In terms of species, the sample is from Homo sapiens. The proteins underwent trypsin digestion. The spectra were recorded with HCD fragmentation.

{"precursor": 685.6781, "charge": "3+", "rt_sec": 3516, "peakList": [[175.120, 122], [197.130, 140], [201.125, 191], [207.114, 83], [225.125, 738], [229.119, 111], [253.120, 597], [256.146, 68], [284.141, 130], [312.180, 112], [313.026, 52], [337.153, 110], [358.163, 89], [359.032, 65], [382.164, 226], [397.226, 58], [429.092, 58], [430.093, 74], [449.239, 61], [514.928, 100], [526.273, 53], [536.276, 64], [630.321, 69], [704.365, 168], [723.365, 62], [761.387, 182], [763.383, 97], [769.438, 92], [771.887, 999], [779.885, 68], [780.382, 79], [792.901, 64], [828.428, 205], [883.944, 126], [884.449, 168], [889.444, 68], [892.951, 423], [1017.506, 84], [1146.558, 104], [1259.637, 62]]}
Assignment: (ac)-DLELPWLEQQGPASHHR, probability 99%
Modifications: acetylation on the N-terminus; Formula: C91H135N27O28; Precursor mass error: +7.5 ppm; Explained intensity: 79%; Source protein: Gastrin (GAST, P01350); Position in protein: 41-57; Species: Homo sapiens; Neutral mass: 2054.012 Da
Fragment matches:
y1	175.120
y2	312.180
y3	449.239
y3++	225.125
y4	536.276
y6	704.365
y7	761.387
y8	889.444
y9	1017.506
y10	1146.558
y11	1259.637
y11++	630.321
y12++	723.365
y13++	771.887
y14++	828.428
y15++	892.951
y13-NH3++	763.383
y15-H2O++	883.944
b2-H2O	253.120
b3-H2O	382.164
internal PW-CO	256.146
internal PW	284.141
internal LPW	397.226
internal ELPW	526.273
y15-H2O++ iso1	884.449